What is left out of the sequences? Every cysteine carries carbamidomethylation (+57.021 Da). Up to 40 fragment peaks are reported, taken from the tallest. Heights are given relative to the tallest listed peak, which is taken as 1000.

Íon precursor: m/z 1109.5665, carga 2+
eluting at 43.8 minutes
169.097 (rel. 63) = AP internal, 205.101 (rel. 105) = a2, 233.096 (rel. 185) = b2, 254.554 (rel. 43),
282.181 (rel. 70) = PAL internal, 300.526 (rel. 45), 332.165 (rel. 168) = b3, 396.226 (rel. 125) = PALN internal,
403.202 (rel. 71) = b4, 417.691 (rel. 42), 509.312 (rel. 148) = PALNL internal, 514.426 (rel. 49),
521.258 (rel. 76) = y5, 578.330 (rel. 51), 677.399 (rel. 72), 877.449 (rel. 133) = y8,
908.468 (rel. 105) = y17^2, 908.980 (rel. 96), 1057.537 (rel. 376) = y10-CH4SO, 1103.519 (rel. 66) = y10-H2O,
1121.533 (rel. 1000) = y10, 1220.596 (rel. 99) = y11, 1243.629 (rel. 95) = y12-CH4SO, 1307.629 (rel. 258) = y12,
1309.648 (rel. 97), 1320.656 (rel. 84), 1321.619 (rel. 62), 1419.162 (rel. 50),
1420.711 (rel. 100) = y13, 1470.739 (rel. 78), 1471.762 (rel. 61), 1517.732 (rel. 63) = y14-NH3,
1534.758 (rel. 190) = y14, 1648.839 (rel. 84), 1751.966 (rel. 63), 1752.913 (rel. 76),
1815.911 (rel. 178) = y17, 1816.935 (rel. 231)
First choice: TMVAPALNLSVPM(ox)WGLSGTEK - 0.90; or TMVAPALNLSVP(ox)MWGLSGTEK - 0.05
PTMs: oxidation on M13
Calculated mass: 2217.1174 Da
Error: +0.5 ppm
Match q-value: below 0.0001
Protein match: Uncharacterized protein (FEAC_24950, A0A0D8FU75)
Location: 142-162
Neutral mass: 2217.118 Da
Specificity: one end was not made by the enzyme
Stretches of unproven order: T1-M2, P5-L7, P12-M13, W14-L16, S17-K21

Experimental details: This sample is of Ferrimicrobium acidiphilum DSM 19497 origin. Sample details: strain: DSM 19497; material: cells. Digestion was done with trypsin. Fragmentation: HCD; instrument: Orbitrap Fusion.